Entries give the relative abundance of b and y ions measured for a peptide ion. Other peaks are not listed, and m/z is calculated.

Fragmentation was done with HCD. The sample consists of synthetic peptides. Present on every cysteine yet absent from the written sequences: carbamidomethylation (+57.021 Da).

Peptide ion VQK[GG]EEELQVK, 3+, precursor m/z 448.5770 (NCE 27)
147.113	509	y(1)
228.134	619	b(2)
246.181	300	y(2)
300.161	110	b(4)^2
364.682	70	b(5)^2
374.240	290	y(3)
470.272	120	b(3)
487.324	649	y(4)
558.798	999	y(8)^2
616.366	779	y(5)
622.828	240	y(9)^2
728.357	90	b(5)
745.409	450	y(6)
857.400	110	b(6)
874.452	280	y(7)

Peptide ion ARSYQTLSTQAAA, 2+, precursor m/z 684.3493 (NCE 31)
161.092	529	y(2)
232.129	150	y(3)
410.719	260	b(7)^2
454.235	160	b(8)^2
504.759	140	b(9)^2
568.788	240	b(10)^2
604.307	929	b(11)^2
606.299	250	b(5)
639.826	190	b(12)^2
707.347	390	b(6)
820.431	999	b(7)
907.463	539	b(8)
1008.511	360	b(9)
1136.569	480	b(10)
1207.607	380	b(11)

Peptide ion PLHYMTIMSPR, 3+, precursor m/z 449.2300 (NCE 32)
175.119	200	y(1)
211.144	20	b(2)
256.137	50	b(4)^2
272.172	150	y(2)
321.657	20	b(5)^2
348.203	280	b(3)
359.204	420	y(3)
372.181	50	b(6)^2
490.244	999	y(4)
511.266	220	b(4)
603.328	250	y(5)
642.307	100	b(5)
704.376	230	y(6)
743.354	160	b(6)
835.416	20	y(7)
998.480	20	y(8)

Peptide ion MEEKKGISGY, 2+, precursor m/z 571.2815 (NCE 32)
182.081	699	y(1)
239.103	480	y(2)
261.090	709	b(2)
326.135	300	y(3)
376.719	30	y(7)^2
390.133	150	b(3)
441.240	210	y(8)^2
452.234	100	b(8)^2
480.745	100	b(9)^2
505.761	410	y(9)^2
518.228	50	b(4)
624.335	410	y(6)
646.323	90	b(5)
703.344	150	b(6)
752.430	519	y(7)
816.428	340	b(7)
881.473	999	y(8)
903.460	140	b(8)
960.482	80	b(9)
1010.515	569	y(9)

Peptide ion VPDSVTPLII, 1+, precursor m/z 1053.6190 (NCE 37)
197.128	125	b(2)
245.186	291	y(2)
312.155	229	b(3)
358.270	31	y(3)
399.187	999	b(4)
455.323	156	y(4)
498.256	187	b(5)
556.370	42	y(5)
599.304	177	b(6)
696.356	52	b(7)
809.440	42	b(8)

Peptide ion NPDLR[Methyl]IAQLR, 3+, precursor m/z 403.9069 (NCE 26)
175.119	69	y(1)
212.103	23	b(2)
288.203	138	y(2)
385.753	80	y(6)^2
416.262	322	y(3)
442.295	999	y(7)^2
487.299	207	y(4)
499.809	872	y(8)^2
548.335	666	y(9)^2
600.383	92	y(5)